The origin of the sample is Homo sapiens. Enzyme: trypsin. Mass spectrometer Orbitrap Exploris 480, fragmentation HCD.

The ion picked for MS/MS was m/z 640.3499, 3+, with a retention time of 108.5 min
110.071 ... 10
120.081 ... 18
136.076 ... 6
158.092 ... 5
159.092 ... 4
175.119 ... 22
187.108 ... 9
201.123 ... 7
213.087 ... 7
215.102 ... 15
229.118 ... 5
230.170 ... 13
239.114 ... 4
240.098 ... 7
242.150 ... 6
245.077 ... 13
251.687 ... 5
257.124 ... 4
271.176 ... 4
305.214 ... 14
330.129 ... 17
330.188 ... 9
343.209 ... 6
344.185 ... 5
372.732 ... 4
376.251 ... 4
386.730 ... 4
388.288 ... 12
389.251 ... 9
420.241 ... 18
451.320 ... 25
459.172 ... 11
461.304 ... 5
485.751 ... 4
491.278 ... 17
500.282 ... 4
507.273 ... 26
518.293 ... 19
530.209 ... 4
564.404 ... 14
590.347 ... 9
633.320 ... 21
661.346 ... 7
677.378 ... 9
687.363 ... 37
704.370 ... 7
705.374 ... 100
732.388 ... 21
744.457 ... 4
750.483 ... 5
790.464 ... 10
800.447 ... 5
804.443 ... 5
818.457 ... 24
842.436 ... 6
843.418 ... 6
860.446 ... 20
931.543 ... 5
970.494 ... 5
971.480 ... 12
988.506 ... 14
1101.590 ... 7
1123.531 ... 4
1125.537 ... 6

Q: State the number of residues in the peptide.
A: It has 14 residues.

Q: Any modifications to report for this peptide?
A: Yes, this peptide carries a TMTpro tag on the N-terminus.

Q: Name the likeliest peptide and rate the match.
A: (+304.21)-DSPTILQQVDETLR
Confidence: 0.99

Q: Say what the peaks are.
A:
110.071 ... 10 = n/a
120.081 ... 18 = n/a
136.076 ... 6 = n/a
158.092 ... 5 = y(1)-NH3
159.092 ... 4 = n/a
175.119 ... 22 = y(1)
187.108 ... 9 = VD-CO internal
201.123 ... 7 = n/a
213.087 ... 7 = n/a
215.102 ... 15 = VD internal
229.118 ... 5 = n/a
230.170 ... 13 = n/a
239.114 ... 4 = n/a
240.098 ... 7 = n/a
242.150 ... 6 = LQ internal
245.077 ... 13 = DE internal
251.687 ... 5 = n/a
257.124 ... 4 = QQ internal
271.176 ... 4 = y(2)-NH3
305.214 ... 14 = tag ion
330.129 ... 17 = n/a
330.188 ... 9 = n/a
343.209 ... 6 = n/a
344.185 ... 5 = n/a
372.732 ... 4 = n/a
376.251 ... 4 = n/a
386.730 ... 4 = n/a
388.288 ... 12 = n/a
389.251 ... 9 = y(3)
420.241 ... 18 = b(1)
451.320 ... 25 = n/a
459.172 ... 11 = n/a
461.304 ... 5 = n/a
485.751 ... 4 = y(8)-H2O++
491.278 ... 17 = n/a
500.282 ... 4 = y(4)-H2O
507.273 ... 26 = b(2)
518.293 ... 19 = y(4)
530.209 ... 4 = n/a
564.404 ... 14 = n/a
590.347 ... 9 = n/a
633.320 ... 21 = y(5)
661.346 ... 7 = n/a
677.378 ... 9 = a(4)
687.363 ... 37 = b(4)-H2O
704.370 ... 7 = n/a
705.374 ... 100 = b(4)
732.388 ... 21 = y(6)
744.457 ... 4 = n/a
750.483 ... 5 = n/a
790.464 ... 10 = a(5)
800.447 ... 5 = b(5)-H2O
804.443 ... 5 = n/a
818.457 ... 24 = b(5)
842.436 ... 6 = y(7)-H2O
843.418 ... 6 = y(7)-NH3
860.446 ... 20 = y(7)
931.543 ... 5 = b(6)
970.494 ... 5 = y(8)-H2O
971.480 ... 12 = y(8)-NH3
988.506 ... 14 = y(8)
1101.590 ... 7 = y(9)
1123.531 ... 4 = n/a
1125.537 ... 6 = n/a

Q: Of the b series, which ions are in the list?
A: b1, b2, b4, b5 and b6.

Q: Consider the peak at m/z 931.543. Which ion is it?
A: That's b(6) at m/z 931.543, in other words the first 6 residues (DSPTIL), charge 1+.